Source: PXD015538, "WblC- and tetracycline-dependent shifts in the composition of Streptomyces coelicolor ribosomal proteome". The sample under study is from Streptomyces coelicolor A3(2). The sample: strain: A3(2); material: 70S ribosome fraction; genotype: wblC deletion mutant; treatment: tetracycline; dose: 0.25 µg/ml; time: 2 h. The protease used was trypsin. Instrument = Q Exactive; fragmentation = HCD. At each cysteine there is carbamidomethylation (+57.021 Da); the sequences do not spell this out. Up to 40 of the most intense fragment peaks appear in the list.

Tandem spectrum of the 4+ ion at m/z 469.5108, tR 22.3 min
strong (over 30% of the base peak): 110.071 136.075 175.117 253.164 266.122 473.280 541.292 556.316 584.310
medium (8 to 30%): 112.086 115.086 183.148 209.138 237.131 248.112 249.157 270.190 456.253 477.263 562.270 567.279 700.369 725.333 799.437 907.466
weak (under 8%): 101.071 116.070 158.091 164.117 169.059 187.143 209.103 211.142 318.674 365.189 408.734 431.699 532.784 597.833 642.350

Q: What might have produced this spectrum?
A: LREGQPIGAHVTLRGDR
Confidence: 0.99

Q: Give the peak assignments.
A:
mz,ion
110.07,immonium H
584.31,b5
175.12,y1
541.29,y10++
556.32,a5
266.12,GAH internal
253.16,b2-NH3
183.15,PI-CO internal
456.25,b4
700.37,y6-NH3
209.14,HV-CO internal
112.09,immonium R-NH3
567.28,b5-NH3
270.19,b2
799.44,y7-NH3
477.26,y8++
237.13,HV internal
158.09,y1-NH3
597.83,y11++
209.10,AH internal
101.07,immonium Q
532.78,y10-NH3++
211.14,PI internal
408.73,y7++
365.19,GAHV internal

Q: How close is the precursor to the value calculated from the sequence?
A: Against the calculated m/z of 469.5131, the error is -5.0 ppm.